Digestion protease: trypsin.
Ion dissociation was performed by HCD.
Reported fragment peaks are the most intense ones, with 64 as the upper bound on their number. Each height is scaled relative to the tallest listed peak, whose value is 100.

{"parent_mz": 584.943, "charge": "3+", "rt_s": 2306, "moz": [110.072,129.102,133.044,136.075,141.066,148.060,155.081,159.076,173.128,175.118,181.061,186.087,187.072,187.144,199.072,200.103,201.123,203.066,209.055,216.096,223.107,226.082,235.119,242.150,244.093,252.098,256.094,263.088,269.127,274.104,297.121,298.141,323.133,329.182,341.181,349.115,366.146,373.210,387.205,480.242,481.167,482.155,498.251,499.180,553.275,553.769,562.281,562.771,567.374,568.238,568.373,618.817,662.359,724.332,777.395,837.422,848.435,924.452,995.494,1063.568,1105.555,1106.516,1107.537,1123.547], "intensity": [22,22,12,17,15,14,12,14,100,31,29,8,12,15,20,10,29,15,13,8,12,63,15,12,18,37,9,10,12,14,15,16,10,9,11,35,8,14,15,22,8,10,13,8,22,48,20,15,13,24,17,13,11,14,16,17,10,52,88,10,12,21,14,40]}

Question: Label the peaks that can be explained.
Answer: 148.060 y1 +E | 263.088 y2 +D | 568.238 y5 +PHA | 724.332 y6 +R | 837.422 y7 +L | 924.452 y8 +S | 995.494 y9 +A | 498.251 y9(2+) | 1123.547 y10 +Q | 562.281 y10(2+) | 618.817 y11(2+) +L | 244.093 b2 +EN | 1105.555 y10-18 | 1106.516 y10-17 | 553.275 y10-18(2+) | 553.769 y10-17(2+) | 226.082 b2-18 | 297.121 b3-18 | 499.180 b5-18 | 216.096 a2 | 141.066 int(AS-18) | 159.076 int(AS) | 173.128 int(SL-28) | 186.087 int(NA) | 187.072 int(AD) | 200.103 int(QA) | 201.123 int(SL) | 203.066 int(DS) | 235.119 int(PH) | 242.150 int(LQ) | 256.094 int(ADS-18) | 274.104 int(ADS) | 329.182 int(SLQ) | 110.072 Imm-H

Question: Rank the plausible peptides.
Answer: ENADSLQASLRPHADE
Posterior probability: 0.99

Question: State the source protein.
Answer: Apolipoprotein A-IV (APOA4, P06727), residues 170 to 185.